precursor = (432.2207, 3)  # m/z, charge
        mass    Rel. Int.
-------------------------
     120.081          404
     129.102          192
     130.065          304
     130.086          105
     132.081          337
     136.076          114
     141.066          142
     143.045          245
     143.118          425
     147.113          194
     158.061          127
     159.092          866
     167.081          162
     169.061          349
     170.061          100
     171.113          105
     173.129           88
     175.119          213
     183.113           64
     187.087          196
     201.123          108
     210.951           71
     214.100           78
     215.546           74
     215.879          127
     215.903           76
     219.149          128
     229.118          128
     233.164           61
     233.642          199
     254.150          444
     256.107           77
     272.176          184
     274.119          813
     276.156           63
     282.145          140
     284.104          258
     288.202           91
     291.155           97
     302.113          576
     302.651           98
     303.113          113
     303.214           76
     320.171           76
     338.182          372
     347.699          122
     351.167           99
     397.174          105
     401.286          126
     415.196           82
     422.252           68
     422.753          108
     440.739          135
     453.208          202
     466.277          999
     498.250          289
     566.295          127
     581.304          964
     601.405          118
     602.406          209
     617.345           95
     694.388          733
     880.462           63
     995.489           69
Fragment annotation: y1 +K = 147.11, y2 +R = 303.21, y3 +Y = 466.28, y3++ = 233.64, y4 +D = 581.30, y4++ = 291.16, y5 +L = 694.39, y5++ = 347.70, y6 +W = 880.46, y6++ = 440.74, y7 +D = 995.49, y7++ = 498.25, y1-H2O = 129.10, y1-NH3 = 130.09, b2-H2O = 169.06, b3-H2O = 282.15, b4-H2O = 397.17, GI-CO internal = 143.12, GI internal = 171.11, ID-CO internal = 201.12, ID internal = 229.12, DW-CO internal = 274.12, DW internal = 302.11, YR internal = 320.17, IDW internal = 415.20, imm Y = 136.08, imm W = 159.09
Plausible peptides: {"EGIDWLDYRK": "99%"}
PTMs: none; Formula: C59H87N15O18; Error: +3.8 ppm; Explained intensity: 58%; Cleavages seen: 7 of 9; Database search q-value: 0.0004; Organism: Brachypodium distachyon; Observed mass: 1293.640 Da; Residues the ladder does not order: E1-I3

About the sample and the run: Derived from Brachypodium distachyon. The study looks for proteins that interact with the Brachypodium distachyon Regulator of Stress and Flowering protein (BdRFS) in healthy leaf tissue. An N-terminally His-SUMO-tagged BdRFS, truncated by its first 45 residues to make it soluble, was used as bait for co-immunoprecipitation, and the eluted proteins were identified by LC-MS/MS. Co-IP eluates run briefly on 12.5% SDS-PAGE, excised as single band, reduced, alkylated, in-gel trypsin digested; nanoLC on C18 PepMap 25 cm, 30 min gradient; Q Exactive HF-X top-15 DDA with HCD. Recorded for this sample: material: leaf; health: healthy; extract: co-immunoprecipitation eluate, in-gel trypsin digest. Proteins were cut into peptides with trypsin. Fragmentation = HCD.